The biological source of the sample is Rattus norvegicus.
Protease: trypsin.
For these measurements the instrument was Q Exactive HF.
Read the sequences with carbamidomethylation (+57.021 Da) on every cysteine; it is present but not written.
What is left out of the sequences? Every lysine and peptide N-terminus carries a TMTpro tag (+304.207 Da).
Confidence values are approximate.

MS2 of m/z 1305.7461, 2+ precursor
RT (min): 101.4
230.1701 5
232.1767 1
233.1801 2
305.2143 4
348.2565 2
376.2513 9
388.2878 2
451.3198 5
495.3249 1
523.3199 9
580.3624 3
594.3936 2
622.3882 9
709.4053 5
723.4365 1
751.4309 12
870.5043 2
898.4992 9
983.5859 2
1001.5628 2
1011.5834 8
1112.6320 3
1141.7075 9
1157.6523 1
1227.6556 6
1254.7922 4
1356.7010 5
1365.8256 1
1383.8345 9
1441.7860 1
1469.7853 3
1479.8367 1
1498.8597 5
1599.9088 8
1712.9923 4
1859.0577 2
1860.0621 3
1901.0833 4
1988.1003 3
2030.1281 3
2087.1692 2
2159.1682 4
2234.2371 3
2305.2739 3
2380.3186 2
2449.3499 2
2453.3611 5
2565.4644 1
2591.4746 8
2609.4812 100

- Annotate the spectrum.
  451.32 is y1, 580.36 is y2, 709.41 is y3, 1141.71 is y4, 1254.79 is y5, 1383.83 is y6, 1498.86 is y7, 1599.91 is y8, 1712.99 is y9, 1860.06 is y10, 376.25 is b1, 523.32 is b2, 622.39 is b3, 751.43 is b4, 898.50 is b5, 1011.58 is b6, 1112.63 is b7, 1227.66 is b8, 1356.70 is b9, 1469.79 is b10, 1365.83 is y6-H2O, 348.26 is a1, 495.32 is a2, 594.39 is a3, 723.44 is a4, 870.50 is a5, 983.59 is a6, 1441.79 is a10, 305.21 is cleaved tag

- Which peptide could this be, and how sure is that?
  AFVEFLTDEIKEEK, probability 99%